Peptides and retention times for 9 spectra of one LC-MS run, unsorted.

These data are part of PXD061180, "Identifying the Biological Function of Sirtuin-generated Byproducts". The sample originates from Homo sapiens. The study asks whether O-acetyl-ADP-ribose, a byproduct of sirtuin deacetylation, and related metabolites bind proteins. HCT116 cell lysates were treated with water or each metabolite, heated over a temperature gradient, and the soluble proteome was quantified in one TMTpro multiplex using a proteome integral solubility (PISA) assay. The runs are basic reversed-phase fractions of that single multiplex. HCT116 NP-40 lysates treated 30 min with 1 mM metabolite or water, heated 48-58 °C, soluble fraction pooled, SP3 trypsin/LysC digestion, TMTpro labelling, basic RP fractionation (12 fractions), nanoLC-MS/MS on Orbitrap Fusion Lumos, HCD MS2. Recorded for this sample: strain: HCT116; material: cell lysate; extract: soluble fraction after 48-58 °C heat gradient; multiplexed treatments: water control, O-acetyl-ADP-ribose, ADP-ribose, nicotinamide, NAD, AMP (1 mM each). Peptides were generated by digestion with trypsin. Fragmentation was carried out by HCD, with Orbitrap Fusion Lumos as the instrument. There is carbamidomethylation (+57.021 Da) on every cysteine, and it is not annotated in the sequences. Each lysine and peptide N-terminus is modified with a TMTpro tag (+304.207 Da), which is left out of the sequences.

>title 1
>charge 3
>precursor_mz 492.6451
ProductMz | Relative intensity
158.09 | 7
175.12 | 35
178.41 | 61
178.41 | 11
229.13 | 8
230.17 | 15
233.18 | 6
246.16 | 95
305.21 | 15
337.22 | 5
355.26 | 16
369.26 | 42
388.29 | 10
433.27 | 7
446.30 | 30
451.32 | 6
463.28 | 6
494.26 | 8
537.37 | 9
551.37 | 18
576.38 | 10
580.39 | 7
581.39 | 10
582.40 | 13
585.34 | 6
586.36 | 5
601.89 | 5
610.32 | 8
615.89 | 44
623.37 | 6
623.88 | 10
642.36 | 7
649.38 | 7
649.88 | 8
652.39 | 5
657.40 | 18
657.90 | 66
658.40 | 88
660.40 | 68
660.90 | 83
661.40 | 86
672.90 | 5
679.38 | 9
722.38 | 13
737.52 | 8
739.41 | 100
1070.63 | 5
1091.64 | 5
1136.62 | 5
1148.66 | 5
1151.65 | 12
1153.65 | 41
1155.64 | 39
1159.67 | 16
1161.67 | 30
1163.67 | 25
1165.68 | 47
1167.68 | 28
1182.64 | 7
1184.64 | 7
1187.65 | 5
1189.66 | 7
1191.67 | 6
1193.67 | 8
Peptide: KPGPLEAR
Reliability: 0.99
Fragment ions:
  158.09 y1-NH3
  175.12 y1
  229.13 y2-NH3
  246.16 y2
  305.21 whole tag
  369.26 b1^2
  446.30 b3^2
  494.26 internal-PGPLE
  551.37 b5^2
  585.34 y5
  615.89 b6^2
  642.36 y6
  722.38 y7-NH3
  737.52 b1
  739.41 y7
Retention time: 13.9 min

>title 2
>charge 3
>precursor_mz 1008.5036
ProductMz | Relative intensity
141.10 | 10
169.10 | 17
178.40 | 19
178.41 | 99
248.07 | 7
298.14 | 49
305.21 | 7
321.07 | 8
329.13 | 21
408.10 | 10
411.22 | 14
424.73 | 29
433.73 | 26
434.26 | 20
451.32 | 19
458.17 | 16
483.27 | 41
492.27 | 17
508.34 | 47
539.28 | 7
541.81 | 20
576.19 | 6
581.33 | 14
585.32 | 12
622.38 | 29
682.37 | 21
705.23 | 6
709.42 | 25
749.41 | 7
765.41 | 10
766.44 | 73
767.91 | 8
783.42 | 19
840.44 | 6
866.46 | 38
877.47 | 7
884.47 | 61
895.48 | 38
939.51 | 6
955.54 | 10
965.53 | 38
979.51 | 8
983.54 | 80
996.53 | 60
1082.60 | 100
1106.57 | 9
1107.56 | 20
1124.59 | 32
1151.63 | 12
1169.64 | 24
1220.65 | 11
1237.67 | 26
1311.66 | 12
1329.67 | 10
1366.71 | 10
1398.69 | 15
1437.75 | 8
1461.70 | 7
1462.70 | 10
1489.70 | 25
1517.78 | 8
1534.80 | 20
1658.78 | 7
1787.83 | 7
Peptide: EFTTTVVSCCPAELQTEGSNGK
Reliability: 0.99
Fragment ions:
  141.10 internal-PA-CO
  169.10 internal-PA
  248.07 internal-SC
  298.14 internal-PAE
  305.21 whole tag
  321.07 internal-CC
  329.13 internal-CPA
  408.10 internal-SCC
  411.22 internal-PAEL
  434.26 b1
  451.32 y1
  458.17 internal-CPAE
  508.34 y2
  539.28 internal-PAELQ
  581.33 b2
  622.38 y3
  682.37 b3
  709.42 y4
  749.41 y5-NH3
  765.41 b4-H2O
  766.44 y5
  767.91 y12^2
  783.42 b4
  866.46 b5-H2O
  877.47 y6-H2O
  884.47 b5
  895.48 y6
  955.54 a6
  965.53 b6-H2O
  979.51 y7-NH3
  983.54 b6
  996.53 y7
  1082.60 b7
  1106.57 y8-H2O
  1107.56 y8-NH3
  1124.59 y8
  1151.63 b8-H2O
  1169.64 b8
  1220.65 y9-NH3
  1237.67 y9
  1311.66 b9-H2O
  1329.67 b9
  1366.71 y10
  1437.75 y11
  1461.70 a10
  1462.70 a10 M+1
  1489.70 b10
  1517.78 y12-NH3
  1534.80 y12
Retention time: 46.0 min

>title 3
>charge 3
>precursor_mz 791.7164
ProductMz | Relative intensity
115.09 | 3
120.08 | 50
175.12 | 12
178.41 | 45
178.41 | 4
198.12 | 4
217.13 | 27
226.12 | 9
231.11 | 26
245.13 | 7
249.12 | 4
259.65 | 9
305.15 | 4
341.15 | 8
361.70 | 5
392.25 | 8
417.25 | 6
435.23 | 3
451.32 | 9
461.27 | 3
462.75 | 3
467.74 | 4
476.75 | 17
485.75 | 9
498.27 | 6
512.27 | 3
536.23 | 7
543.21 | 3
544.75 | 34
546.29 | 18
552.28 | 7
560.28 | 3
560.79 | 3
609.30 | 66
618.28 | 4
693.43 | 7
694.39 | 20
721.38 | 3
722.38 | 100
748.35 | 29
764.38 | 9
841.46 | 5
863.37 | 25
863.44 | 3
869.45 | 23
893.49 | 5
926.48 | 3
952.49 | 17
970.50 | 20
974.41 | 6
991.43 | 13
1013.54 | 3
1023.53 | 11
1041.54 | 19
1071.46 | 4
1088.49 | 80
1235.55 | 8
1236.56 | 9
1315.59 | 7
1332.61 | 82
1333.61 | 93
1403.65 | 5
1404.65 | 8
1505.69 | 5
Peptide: SCGLFTAPFPQDSDELER
Reliability: 0.99
Fragment ions:
  120.08 Imm-F
  175.12 y1
  198.12 internal-PQ-CO
  217.13 internal-PF-CO
  226.12 internal-PQ
  231.11 internal-FT-H2O
  245.13 internal-PF
  249.12 internal-FT
  341.15 internal-PQD
  392.25 b1
  417.25 y3
  536.23 y9-NH3^2
  543.21 internal-PQDSD
  544.75 y9^2
  546.29 y4
  552.28 b2
  609.30 b3
  618.28 y10^2
  694.39 a4
  722.38 b4
  748.35 y6
  841.46 a5
  863.37 y7
  869.45 b5
  952.49 b6-H2O
  970.50 b6
  974.41 y8-NH3
  991.43 y8
  1013.54 a7
  1023.53 b7-H2O
  1041.54 b7
  1071.46 y9-NH3
  1088.49 y9
  1235.55 y10
  1236.56 y10 M+1
  1315.59 y11-NH3
  1332.61 y11
  1333.61 y11 M+1
  1403.65 y12
  1404.65 y12 M+1
Retention time: 68.7 min

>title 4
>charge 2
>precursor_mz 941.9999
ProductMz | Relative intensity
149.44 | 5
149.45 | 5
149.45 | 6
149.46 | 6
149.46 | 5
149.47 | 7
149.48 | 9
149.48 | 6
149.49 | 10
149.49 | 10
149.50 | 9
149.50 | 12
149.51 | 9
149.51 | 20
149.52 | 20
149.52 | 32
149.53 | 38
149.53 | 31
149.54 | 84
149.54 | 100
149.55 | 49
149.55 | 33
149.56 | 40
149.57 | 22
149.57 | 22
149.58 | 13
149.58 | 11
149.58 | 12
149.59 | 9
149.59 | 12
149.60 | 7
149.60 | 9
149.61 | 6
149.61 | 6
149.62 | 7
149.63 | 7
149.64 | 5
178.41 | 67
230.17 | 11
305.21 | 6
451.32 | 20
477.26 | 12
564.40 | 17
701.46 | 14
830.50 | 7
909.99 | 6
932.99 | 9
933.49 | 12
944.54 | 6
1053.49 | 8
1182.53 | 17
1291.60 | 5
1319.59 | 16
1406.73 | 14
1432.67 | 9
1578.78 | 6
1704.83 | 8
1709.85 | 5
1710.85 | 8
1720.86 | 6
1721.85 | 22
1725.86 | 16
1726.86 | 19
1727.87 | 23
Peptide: GDGNSGFNEHLK
Reliability: 0.99
Fragment ions:
  305.21 whole tag
  451.32 y1
  477.26 b2
  564.40 y2
  701.46 y3
  830.50 y4
  932.99 prec-H2O^2
  933.49 prec-NH3^2
  944.54 y5
  1053.49 b8
  1182.53 b9
  1291.60 a10
  1319.59 b10
  1406.73 y10
  1432.67 b11
Retention time: 15.4 min

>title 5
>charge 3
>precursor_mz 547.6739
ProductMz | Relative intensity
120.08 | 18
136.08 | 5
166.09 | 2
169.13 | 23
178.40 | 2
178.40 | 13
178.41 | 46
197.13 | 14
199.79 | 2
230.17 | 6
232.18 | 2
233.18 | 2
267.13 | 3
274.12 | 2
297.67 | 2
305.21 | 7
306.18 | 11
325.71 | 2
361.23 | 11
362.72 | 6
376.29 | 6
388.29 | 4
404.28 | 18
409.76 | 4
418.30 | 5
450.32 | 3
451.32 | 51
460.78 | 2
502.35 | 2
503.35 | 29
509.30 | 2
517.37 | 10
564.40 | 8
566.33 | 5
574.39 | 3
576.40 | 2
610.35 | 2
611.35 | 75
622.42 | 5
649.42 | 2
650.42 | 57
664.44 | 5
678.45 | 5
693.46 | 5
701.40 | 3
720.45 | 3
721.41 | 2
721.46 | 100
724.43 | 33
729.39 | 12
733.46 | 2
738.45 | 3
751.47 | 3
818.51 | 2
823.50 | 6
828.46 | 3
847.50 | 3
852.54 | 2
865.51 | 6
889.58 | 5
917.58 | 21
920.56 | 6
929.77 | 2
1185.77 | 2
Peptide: VVFAPVICK
Reliability: 0.99
Fragment ions:
  120.08 Imm-F
  169.13 internal-PV-CO
  197.13 internal-PV
  274.12 internal-IC
  297.67 y2-NH3^2
  305.21 whole tag
  306.18 y2^2
  362.72 y3^2
  376.29 a1
  404.28 b1
  451.32 y1
  460.78 y5^2
  503.35 b2
  611.35 y2
  622.42 a3
  650.42 b3
  693.46 a4
  721.46 b4
  724.43 y3
  818.51 b5
  823.50 y4
  889.58 a6
  917.58 b6
  920.56 y5
Retention time: 75.9 min

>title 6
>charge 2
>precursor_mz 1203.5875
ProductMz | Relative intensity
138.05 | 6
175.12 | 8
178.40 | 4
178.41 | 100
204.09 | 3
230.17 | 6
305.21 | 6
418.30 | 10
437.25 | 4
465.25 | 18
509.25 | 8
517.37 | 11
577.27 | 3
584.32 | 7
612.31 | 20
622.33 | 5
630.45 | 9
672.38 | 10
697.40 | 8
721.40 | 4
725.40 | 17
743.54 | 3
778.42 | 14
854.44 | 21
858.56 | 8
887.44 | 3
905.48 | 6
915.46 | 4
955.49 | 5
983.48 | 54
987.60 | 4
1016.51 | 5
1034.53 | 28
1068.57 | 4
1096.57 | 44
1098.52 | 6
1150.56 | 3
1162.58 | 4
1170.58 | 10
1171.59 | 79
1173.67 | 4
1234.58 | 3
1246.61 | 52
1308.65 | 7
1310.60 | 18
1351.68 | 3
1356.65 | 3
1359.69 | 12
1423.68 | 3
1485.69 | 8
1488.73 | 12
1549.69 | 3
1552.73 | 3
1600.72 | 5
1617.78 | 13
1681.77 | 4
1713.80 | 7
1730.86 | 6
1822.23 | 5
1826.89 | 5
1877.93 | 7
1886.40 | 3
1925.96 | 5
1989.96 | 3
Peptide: CFIEEIPDETM(ox)VIGNYR
Reliability: 0.99
Fragment ions:
  175.12 y1
  305.21 whole tag
  437.25 a1
  465.25 b1
  509.25 y4
  584.32 a2
  612.31 b2
  622.33 y5
  697.40 a3
  721.40 y6
  725.40 b3
  854.44 b4
  905.48 y8-CH4SO
  955.49 a5
  983.48 b5
  1034.53 y9-CH4SO
  1068.57 a6
  1096.57 b6
  1098.52 y9
  1171.59 prec-CH4SO^2
  1246.61 y11-CH4SO
  1308.65 b8
  1310.60 y11
  1359.69 y12-CH4SO
  1423.68 y12
  1488.73 y13-CH4SO
  1552.73 y13
  1617.78 y14-CH4SO
  1681.77 y14
  1730.86 y15-CH4SO
  1877.93 y16-CH4SO
Retention time: 76.8 min

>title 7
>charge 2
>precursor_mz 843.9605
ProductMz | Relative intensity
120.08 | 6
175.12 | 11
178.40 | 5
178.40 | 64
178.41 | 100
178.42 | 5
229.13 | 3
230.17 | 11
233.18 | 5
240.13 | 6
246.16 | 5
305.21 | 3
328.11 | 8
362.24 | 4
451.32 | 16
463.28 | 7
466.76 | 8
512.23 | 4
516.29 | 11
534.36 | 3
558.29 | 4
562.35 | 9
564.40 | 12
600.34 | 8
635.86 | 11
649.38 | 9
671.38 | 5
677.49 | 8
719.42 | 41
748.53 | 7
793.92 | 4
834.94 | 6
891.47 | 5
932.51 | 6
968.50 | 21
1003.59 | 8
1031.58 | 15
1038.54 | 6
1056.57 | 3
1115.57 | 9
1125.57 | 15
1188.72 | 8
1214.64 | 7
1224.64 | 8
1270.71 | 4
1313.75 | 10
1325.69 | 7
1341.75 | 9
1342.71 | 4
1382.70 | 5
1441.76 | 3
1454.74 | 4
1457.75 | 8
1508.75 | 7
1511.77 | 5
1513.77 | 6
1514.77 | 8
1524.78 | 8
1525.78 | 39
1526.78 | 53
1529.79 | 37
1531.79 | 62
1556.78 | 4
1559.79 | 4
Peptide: GTVSFGDFVQVAR
Reliability: 0.99
Fragment ions:
  120.08 Imm-F
  175.12 y1
  229.13 y2-NH3
  246.16 y2
  305.21 whole tag
  362.24 b1
  463.28 b2
  534.36 a3
  562.35 b3
  649.38 b4
  719.42 y6
  891.47 y8
  968.50 b7
  1038.54 y9
  1115.57 b8
  1125.57 y10
  1214.64 b9
  1224.64 y11
  1325.69 y12
  1342.71 b10
  1441.76 b11
Retention time: 64.3 min

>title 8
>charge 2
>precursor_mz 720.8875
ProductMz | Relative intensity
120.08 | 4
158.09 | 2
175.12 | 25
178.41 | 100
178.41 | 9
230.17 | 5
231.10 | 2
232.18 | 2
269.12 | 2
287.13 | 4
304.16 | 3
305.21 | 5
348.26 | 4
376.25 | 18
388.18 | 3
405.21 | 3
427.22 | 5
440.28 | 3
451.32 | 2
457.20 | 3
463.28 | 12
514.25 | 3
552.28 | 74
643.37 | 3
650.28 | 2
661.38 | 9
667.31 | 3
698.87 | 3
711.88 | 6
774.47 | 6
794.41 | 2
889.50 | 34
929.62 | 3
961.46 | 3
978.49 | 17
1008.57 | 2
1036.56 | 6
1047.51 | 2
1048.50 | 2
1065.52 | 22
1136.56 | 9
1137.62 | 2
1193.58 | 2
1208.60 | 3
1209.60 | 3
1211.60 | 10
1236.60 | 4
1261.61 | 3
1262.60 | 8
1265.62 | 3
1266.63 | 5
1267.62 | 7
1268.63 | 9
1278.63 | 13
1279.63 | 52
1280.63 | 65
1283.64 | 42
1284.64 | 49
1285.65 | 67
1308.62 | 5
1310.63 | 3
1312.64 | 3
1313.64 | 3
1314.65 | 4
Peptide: ASPTLDFTER
Reliability: 0.99
Fragment ions:
  120.08 Imm-F
  158.09 y1-NH3
  175.12 y1
  287.13 y2-NH3
  304.16 y2
  305.21 whole tag
  348.26 a1
  376.25 b1
  388.18 y3-NH3
  405.21 y3
  427.22 internal-PTLD
  463.28 b2
  552.28 y4
  643.37 b4-H2O
  650.28 y5-NH3
  661.38 b4
  667.31 y5
  711.88 prec-H2O^2
  774.47 b5
  889.50 b6
  961.46 y8-NH3
  978.49 y8
  1008.57 a7
  1036.56 b7
  1047.51 y9-H2O
  1048.50 y9-NH3
  1065.52 y9
  1137.62 b8
Retention time: 30.1 min

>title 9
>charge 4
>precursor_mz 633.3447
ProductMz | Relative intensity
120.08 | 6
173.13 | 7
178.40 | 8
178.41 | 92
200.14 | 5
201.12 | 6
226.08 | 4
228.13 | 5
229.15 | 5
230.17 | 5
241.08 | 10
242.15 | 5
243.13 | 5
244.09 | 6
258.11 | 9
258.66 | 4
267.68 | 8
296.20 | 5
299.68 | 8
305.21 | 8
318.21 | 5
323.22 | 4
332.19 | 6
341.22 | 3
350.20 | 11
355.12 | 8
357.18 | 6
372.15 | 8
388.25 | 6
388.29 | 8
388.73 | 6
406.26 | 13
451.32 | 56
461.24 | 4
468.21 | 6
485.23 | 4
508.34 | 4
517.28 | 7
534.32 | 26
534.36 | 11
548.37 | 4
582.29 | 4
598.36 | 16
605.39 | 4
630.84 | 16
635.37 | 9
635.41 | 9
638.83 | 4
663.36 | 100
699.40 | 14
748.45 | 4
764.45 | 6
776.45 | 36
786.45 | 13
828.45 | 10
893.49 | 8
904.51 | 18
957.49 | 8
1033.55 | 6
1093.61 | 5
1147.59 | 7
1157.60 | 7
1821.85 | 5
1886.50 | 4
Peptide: TQEIQENLLSLEETM(ox)K
Reliability: 0.99
Fragment ions:
  173.13 internal-LS-CO
  200.14 internal-NL-CO
  201.12 internal-LS
  226.08 internal-EN-H2O
  228.13 internal-NL
  242.15 internal-IQ
  243.13 internal-EI
  244.09 internal-EN
  258.11 internal-QE
  267.68 y2-CH4SO^2
  299.68 y2^2
  305.21 whole tag
  318.21 y3-CH4SO^2
  341.22 internal-NLL
  350.20 y3^2
  357.18 internal-ENL
  372.15 internal-QEN
  406.26 b1
  451.32 y1
  485.23 internal-IQEN
  534.32 b2
  534.36 y2-CH4SO
  598.36 y2
  635.37 a3
  635.41 y3-CH4SO
  663.36 b3
  699.40 y3
  748.45 a4
  764.45 y4-CH4SO
  776.45 b4
  828.45 y4
  893.49 y5-CH4SO
  904.51 b5
  957.49 y5
  1033.55 b6
  1093.61 y7-CH4SO
  1147.59 b7
  1157.60 y7
Retention time: 70.9 min